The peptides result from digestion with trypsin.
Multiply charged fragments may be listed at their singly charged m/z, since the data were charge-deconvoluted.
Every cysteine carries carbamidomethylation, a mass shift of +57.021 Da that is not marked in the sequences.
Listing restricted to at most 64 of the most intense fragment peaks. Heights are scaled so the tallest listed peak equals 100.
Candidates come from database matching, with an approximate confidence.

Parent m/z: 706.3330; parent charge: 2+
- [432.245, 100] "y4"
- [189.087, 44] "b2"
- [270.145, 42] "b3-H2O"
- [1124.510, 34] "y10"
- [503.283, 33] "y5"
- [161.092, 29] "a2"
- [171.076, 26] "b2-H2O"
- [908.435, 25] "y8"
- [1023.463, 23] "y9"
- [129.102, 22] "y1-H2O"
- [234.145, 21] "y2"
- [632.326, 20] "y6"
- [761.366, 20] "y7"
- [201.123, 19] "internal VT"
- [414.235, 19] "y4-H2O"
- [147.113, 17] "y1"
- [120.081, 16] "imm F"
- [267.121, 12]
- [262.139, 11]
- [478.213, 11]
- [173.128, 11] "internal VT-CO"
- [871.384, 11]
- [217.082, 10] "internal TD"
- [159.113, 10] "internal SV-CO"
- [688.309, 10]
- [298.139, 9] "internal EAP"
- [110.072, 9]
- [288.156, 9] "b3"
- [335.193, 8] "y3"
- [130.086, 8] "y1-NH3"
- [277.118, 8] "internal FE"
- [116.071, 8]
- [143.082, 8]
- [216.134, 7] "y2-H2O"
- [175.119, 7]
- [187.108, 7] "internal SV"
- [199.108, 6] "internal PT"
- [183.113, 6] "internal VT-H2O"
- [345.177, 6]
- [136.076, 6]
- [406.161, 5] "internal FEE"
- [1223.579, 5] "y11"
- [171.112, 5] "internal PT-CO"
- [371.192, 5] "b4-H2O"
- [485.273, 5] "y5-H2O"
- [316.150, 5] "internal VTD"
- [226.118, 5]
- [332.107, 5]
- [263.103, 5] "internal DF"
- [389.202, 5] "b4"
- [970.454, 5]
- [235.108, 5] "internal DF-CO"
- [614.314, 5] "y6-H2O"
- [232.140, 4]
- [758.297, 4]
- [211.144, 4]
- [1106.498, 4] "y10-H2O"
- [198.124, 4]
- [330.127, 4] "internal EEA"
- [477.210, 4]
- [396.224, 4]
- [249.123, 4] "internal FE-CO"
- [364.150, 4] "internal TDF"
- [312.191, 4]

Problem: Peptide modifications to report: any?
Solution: No modifications to list.

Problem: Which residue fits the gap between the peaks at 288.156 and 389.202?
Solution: The gap comes to 101.046. The residue that fits is threonine (T), residue mass 101.048.

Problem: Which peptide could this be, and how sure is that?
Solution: TSVTDFEEAPTSK [99%]